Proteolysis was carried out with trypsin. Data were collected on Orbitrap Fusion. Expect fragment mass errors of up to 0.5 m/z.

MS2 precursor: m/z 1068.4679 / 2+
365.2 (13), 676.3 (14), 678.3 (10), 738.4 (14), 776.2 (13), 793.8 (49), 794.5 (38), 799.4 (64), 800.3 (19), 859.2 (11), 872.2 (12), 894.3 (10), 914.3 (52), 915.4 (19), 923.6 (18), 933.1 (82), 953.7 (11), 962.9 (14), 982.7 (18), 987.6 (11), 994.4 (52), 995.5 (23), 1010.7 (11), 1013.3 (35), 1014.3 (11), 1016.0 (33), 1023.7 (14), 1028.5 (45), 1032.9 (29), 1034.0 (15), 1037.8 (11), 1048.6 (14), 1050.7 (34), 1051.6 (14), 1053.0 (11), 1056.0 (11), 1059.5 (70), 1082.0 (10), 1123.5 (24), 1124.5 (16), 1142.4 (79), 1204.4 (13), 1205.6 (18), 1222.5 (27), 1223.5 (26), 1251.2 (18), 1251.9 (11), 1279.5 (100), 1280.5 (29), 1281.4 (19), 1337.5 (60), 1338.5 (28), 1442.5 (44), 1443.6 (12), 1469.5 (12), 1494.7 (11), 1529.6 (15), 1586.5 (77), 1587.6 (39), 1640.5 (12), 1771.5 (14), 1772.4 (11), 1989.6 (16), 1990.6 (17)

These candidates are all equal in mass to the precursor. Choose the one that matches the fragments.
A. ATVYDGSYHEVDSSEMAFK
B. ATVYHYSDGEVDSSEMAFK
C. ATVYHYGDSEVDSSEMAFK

A, that is, ATVYDGSYHEVDSSEMAFK. Matching the b and y ions to the spectrum gives 20 for A, 16 for B and 16 for C.

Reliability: 0.99
What each peak is:
y3	365.2
b7-H2O	676.3
y14++	793.8
y7	799.4
y7 isotope	800.3
y8	914.3
y8 isotope	915.4
y16++	933.1
y17++	982.7
b9	994.4
b9 isotope	995.5
y9	1013.3
y9 isotope	1014.3
y18++	1032.9
p-H2O++	1059.5
b10	1123.5
b10 isotope	1124.5
y10	1142.4
b11-H2O	1204.4
b11	1222.5
b11 isotope	1223.5
y11	1279.5
y11 isotope	1280.5
b12	1337.5
b12 isotope	1338.5
y12	1442.5
y12 isotope	1443.6
y13	1529.6
y14	1586.5
y14 isotope	1587.6
b15	1640.5